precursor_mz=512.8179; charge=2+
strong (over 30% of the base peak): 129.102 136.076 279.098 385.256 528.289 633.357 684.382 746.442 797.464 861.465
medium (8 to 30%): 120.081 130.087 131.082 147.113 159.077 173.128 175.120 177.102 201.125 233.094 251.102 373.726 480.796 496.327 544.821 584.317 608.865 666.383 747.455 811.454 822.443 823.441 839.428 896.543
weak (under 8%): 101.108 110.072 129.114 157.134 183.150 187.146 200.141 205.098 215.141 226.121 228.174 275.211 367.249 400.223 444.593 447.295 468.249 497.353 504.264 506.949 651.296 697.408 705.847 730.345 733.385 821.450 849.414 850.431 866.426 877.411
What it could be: {"KVIGVPAGQR": "99%"}
Modifications: none
Precursor error: +2.3 ppm
Intensity explained: 20%
Protein match: Cytochrome c assembly protein (Celly_3147, F0RE09)
Protein positions: 585-594
Residues the ladder does not order: G4-V5, P6-Q9
Interpreted peaks: 797.464 is y8+ | 528.289 is y5+ | 684.382 is y7+ | 896.543 is y9+ | 175.120 is y1+ | 101.108 is a1+ | 228.174 is b2+ | 129.114 is imm(R) | 497.353 is b5+

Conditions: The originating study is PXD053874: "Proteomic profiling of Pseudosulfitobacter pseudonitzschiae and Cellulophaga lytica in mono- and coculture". The study covers Cellulophaga lytica and Pseudosulfitobacter pseudonitzschiae. Sample conditions: material: cells from agar colonies; medium: RMAR agar (1.2% agar). The proteins had been digested by trypsin. Fragmentation was carried out by HCD, with Orbitrap Exploris 480 as the instrument.